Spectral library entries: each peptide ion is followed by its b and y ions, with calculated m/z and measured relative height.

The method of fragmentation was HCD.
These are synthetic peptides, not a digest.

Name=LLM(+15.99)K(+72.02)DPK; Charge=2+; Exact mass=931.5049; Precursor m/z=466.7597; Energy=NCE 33
ProductMz      Int. annotation
  147.113     0.211        y1
  227.175     0.140        b2
  244.166     1.000        y2
  359.193     0.042        y3
  374.211     0.078        b3
  559.309     0.107        y4
  689.354     0.041        b5
  706.344     0.333        y5
  819.428     0.122        y6

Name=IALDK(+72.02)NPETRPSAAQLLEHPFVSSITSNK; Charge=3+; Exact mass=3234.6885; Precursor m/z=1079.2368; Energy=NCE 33
ProductMz      Int. annotation
  147.113     0.064        y1
  185.128     0.128        b2
  261.156     0.089        y2
  298.213     0.026        b3
  348.188     0.090        y3
  413.239     0.033        b4
  449.235     0.107        y4
  562.320     0.030        y5
  608.820     0.049    y11 2+
  613.356     0.022        b5
  649.352     0.025        y6
  727.398     0.067        b6
  736.384     0.094        y7
  832.934     0.041    b15 2+
  835.452     0.042        y8
  982.520     0.039        y9
 1010.539     0.023    b18 2+
 1079.069     0.104    b19 2+
 1079.573     1.000       y10
 1210.643     0.038       b10
 1216.632     0.070       y11
 1250.663     0.045    b22 2+
 1255.156     0.141    y23 2+
 1337.695     0.025    b24 2+
 1345.675     0.058       y12
 1394.237     0.034    b25 2+
 1394.727     0.030       b12
 1458.759     0.029       y13
 1465.765     0.025       b13
 1469.749     0.043    y26 2+
 1526.291     0.033    y27 2+
 1777.944     0.028       b16

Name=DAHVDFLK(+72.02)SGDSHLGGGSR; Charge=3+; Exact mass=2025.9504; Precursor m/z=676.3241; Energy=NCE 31
ProductMz      Int. annotation
  175.119     0.551        y1
  187.071     0.059        b2
  212.103     0.213     b4 2+
  324.130     1.000        b3
  342.183     0.106     y7 2+
  376.194     0.106        y4
  385.699     0.358     y8 2+
  423.199     0.300        b4
  433.215     0.460        y5
  443.212     0.112     y9 2+
  471.723     0.164    y10 2+
  499.751     0.042     b8 2+
  538.226     0.141        b5
  546.299     0.309        y6
  615.297     0.496    y12 2+
  671.839     0.075    y13 2+
  683.358     0.136        y7
  685.294     0.174        b6
  741.336     0.052    b13 2+
  745.373     0.143    y14 2+
  770.390     0.275        y8
  798.378     0.200        b7
  802.887     0.062    y15 2+
  852.421     0.278    y16 2+
  885.417     0.103        y9
  920.950     0.019    y17 2+
  926.927     0.051    b18 2+
  942.439     0.086       y10
  956.469     0.010    y18 2+
 1029.471     0.535       y11
 1085.526     0.020        b9
 1142.548     0.054       b10
 1229.587     0.073       y12

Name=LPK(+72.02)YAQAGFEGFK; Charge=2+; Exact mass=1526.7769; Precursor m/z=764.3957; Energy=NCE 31
ProductMz      Int. annotation
  147.113     0.270        y1
  211.144     0.168        b2
  294.181     0.127        y2
  351.203     0.328        y3
  411.260     0.626        b3
  422.732     0.011     b7 2+
  442.219     0.022     y8 2+
  480.245     0.140        y4
  574.324     0.095        b4
  627.314     0.078        y5
  645.361     0.081        b5
  659.327     0.106    y11 2+
  684.335     0.312        y6
  691.343     0.043    b12 2+
  707.854     1.000    y12 2+
  755.372     0.298        y7
  773.419     0.045        b6
  844.456     0.031        b7
  883.431     0.135        y8
  901.478     0.026        b8
  954.468     0.510        y9
 1117.531     0.637       y10
 1177.589     0.016       b10
 1234.610     0.006       b11
 1317.647     0.286       y11
 1381.679     0.022       b12
 1414.700     0.008       y12

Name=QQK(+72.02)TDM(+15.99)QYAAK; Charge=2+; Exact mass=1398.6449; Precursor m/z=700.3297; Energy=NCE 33
ProductMz      Int. annotation
  147.113     0.987        y1
  218.150     0.293        y2
  257.124     0.343        b2
  472.213     0.030     y8 2+
  556.240     0.043     b8 2+
  636.300     0.068    y10 2+
  820.351     0.031        b6
 1143.535     1.000        y9
 1253.547     0.036       b10
 1271.594     0.055       y10

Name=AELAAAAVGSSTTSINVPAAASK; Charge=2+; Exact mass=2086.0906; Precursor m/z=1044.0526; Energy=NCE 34
ProductMz      Int. annotation
  147.113     0.082        y1
  201.087     0.084        b2
  234.145     0.091        y2
  305.182     0.079        y3
  314.171     0.142        b3
  376.219     0.082        y4
  385.208     0.140        b4
  456.245     0.147        b5
  527.282     0.224        b6
  544.309     1.000        y6
  598.320     0.156        b7
  643.377     0.107        y7
  697.388     0.046        b8
  754.409     0.033        b9
  757.420     0.104        y8
  957.536     0.047       y10
 1058.584     0.067       y11
 1159.632     0.039       y12
 1246.664     0.042       y13
 1333.696     0.060       y14
 1390.717     0.228       y15
 1489.786     0.096       y16
 1560.823     0.040       y17

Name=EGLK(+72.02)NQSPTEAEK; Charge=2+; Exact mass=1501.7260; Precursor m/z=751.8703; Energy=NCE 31
ProductMz      Int. annotation
  147.113     0.645        y1
  187.071     0.230        b2
  276.155     0.490        y2
  300.155     0.183        b3
  347.193     0.406        y3
  445.217     0.087     y8 2+
  476.235     0.227        y4
  500.271     0.137        b4
  502.238     0.010     y9 2+
  577.283     0.059        y5
  602.296     0.091    y10 2+
  674.336     1.000        y6
  678.818     0.096    b12 2+
  761.368     0.970        y7
  829.405     0.037        b7
  889.426     0.211        y8
 1003.469     0.820        y9
 1027.505     0.017        b9
 1203.585     0.295       y10
 1316.669     0.037       y11

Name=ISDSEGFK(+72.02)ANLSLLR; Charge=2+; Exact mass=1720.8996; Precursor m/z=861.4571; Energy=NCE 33
ProductMz      Int. annotation
  175.119     0.239        y1
  201.123     0.126        b2
  288.203     0.103        y2
  316.150     0.085        b3
  401.287     0.087        y3
  403.182     0.040        b4
  488.319     0.268        y4
  493.803     0.021     y8 2+
  504.238     0.011     b9 2+
  532.225     0.018        b5
  561.259     0.016    b10 2+
  567.338     0.015     y9 2+
  589.246     0.017        b6
  601.403     0.127        y5
  715.446     0.351        y6
  736.315     0.045        b7
  786.483     0.865        y7
  936.431     0.013        b8
  986.599     0.782        y8
 1007.468     0.014        b9
 1121.511     0.015       b10
 1133.668     0.311        y9
 1190.689     1.000       y10
 1234.595     0.023       b11
 1319.732     0.210       y11
 1406.764     0.188       y12
 1521.791     0.135       y13
 1608.823     0.097       y14

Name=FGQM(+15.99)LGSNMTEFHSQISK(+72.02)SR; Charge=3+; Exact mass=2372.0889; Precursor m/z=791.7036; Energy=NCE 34
ProductMz      Int. annotation
  175.119     0.433        y1
  205.097     0.113        b2
  262.151     0.089        y2
  333.156     0.488        b3
  462.267     0.090        y3
  480.191     0.170        b4
  507.770     0.190     y8 2+
  549.299     0.387        y4
  581.304     0.145     y9 2+
  650.297     0.081        b6
  662.383     0.215        y5
  696.349     0.184    y11 2+
  761.870     0.068    y12 2+
  790.442     0.333        y6
  818.891     0.223    y13 2+
  862.407     0.213    y14 2+
  877.474     1.000        y7
  890.918     0.763    y15 2+
  947.460     0.426    y16 2+
 1014.533     0.736        y8
 1020.977     0.102    y17 2+
 1290.644     0.310       y10
 1391.691     0.179       y11

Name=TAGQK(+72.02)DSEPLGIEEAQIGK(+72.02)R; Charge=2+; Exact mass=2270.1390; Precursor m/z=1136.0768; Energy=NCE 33
ProductMz      Int. annotation
  173.092     0.249        b2
  175.119     0.428        y1
  358.172     0.258        b4
  432.257     0.277        y3
  744.436     0.288        y6
  873.479     0.435        y7
 1002.521     0.431        y8
 1382.764     1.000       y12

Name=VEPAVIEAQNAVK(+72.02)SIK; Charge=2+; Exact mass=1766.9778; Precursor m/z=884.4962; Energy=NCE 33
ProductMz      Int. annotation
  147.113     0.175        y1
  229.118     0.304        b2
  260.197     0.073        y2
  326.171     0.078        b3
  347.229     0.329        y3
  397.208     0.241        b4
  496.277     0.211        b5
  547.345     0.498        y4
  609.361     0.063        b6
  646.413     0.187        y5
  717.451     0.137        y6
  770.441     0.178    y14 2+
  831.493     0.312        y7
  959.552     0.297        y8
 1030.589     0.624        y9
 1159.632     0.954       y10
 1272.716     1.000       y11
 1371.784     0.234       y12
 1442.821     0.082       y13
 1539.874     0.147       y14

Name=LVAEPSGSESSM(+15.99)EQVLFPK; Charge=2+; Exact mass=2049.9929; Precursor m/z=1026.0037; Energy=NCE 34
ProductMz      Int. annotation
  147.113     0.176        y1
  213.160     1.000        b2
  244.166     0.709        y2
  284.197     0.692        b3
  391.234     0.360        y3
  413.239     0.072        b4
  504.318     0.076        y4
  603.386     0.097        y5
  731.445     0.066        y6
  860.488     0.065        y7
 1094.555     0.085        y9
 1181.587     0.127       y10
 1541.715     0.074       y14
 1638.768     0.173       y15

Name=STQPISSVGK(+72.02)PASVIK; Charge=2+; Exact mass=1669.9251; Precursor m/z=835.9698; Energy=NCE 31
ProductMz      Int. annotation
  147.113     0.278        y1
  189.087     0.115        b2
  260.197     0.180        y2
  317.146     0.147        b3
  359.265     0.029        y3
  414.198     0.194        b4
  446.297     0.113        y4
  517.334     0.052        y5
  527.282     0.109        b5
  529.316     0.042    y10 2+
  577.806     0.020    b11 2+
  613.325     0.009    b12 2+
  614.314     0.008        b6
  614.387     1.000        y6
  677.901     0.496    y13 2+
  701.346     0.009        b7
  706.375     0.009    b14 2+
  762.917     0.022    b15 2+
  800.415     0.016        b8
  814.503     0.147        y7
  857.436     0.005        b9
  871.525     0.861        y8
  970.593     0.240        y9
 1057.552     0.075       b10
 1057.625     0.485       y10
 1144.657     0.719       y11
 1257.741     0.064       y12
 1312.674     0.008       b13
 1354.794     0.974       y13
 1482.853     0.005       y14